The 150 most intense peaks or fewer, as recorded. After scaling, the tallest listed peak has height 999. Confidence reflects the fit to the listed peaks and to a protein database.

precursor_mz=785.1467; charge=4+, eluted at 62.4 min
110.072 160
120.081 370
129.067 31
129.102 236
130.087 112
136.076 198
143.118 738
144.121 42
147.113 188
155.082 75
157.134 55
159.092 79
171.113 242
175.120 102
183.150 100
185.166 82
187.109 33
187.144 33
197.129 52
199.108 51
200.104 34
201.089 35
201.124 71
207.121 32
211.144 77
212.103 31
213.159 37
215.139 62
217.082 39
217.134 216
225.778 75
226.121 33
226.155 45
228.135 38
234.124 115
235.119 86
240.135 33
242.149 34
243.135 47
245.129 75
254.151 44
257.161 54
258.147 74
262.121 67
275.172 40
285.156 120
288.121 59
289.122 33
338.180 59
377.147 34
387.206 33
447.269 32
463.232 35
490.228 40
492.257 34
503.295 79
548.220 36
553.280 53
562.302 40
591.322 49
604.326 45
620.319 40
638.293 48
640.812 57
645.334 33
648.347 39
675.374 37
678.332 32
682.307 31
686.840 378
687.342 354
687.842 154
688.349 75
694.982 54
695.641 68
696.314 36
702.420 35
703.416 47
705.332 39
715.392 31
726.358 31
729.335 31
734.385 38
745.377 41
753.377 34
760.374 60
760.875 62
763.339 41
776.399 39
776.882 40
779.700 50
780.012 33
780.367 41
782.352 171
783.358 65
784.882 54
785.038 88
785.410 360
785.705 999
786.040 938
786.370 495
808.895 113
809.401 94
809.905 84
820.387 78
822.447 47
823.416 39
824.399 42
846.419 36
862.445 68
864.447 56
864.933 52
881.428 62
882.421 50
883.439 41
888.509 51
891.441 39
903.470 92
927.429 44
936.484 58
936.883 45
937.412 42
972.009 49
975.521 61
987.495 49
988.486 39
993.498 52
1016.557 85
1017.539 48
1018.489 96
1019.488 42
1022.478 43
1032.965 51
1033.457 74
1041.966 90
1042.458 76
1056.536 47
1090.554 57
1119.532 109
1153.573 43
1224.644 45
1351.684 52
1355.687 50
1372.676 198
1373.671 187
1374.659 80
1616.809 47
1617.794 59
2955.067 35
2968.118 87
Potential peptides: {"GINFDLPHVISEAQPFPGVTHVGGDMFQK": "very high"}
Modifications: none | Share of listed intensity explained: 47% | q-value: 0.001 | Organism: Triticum aestivum
Labelled peaks:
147.113 → y1 +K
275.172 → y2 +Q
553.280 → y4 +MF
782.352 → y7 +GGD
881.428 → y8 +V
1018.489 → y9 +H
1119.532 → y10 +T
1372.676 → y13 +PGV
686.840 → y13++
760.374 → y14++ +F
1616.809 → y15 +P
808.895 → y15++
864.447 → y24+++
171.113 → b2 +GI
285.156 → b3 +N
993.498 → b9
883.439 → b16++
862.445 → b25+++
129.102 → y1-H2O
130.087 → y1-NH3
258.147 → y2-NH3
678.332 → y13-NH3++
975.521 → b9-H2O
143.118 → a2
257.161 → a3
155.082 → int(PG)
183.150 → int(LP-CO)
185.166 → int(VI-CO)
200.104 → int(AQ)
201.089 → int(EA)
201.124 → int(IS)
211.144 → int(LP)
213.159 → int(VI)
217.082 → int(SE)
217.134 → int(PF-CO)
226.121 → int(QP)
228.135 → int(IN)
234.124 → int(NF-CO)
235.119 → int(PH)
245.129 → int(PF)
254.151 → int(PGV)
262.121 → int(NF)
288.121 → int(SEA)
377.147 → int(NFD)
463.232 → int(DLPH)
490.228 → int(INFD)
492.257 → int(PGVTH)
110.072 → Imm-H
120.081 → Imm-F
144.121 → a2 isotope
687.342 → y13++ isotope
687.842 → y13++ 2nd isotope
688.349 → y13++ 3rd isotope
760.875 → y14++ isotope
783.358 → y7 isotope
809.401 → y15++ isotope
809.905 → y15++ 2nd isotope
1019.488 → y9 isotope
1373.671 → y13 isotope

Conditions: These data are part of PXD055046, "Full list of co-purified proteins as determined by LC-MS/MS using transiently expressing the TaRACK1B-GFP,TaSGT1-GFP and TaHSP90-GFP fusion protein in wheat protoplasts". Biological source: Triticum aestivum. Sample details: material: protoplasts; genotype: transient expression of TaSGT1-GFP; treatment: bait TaSGT1-GFP; time: 16 h after transfection; extract: immunoprecipitation eluate. Digested with trypsin. Which fragmentation method? HCD.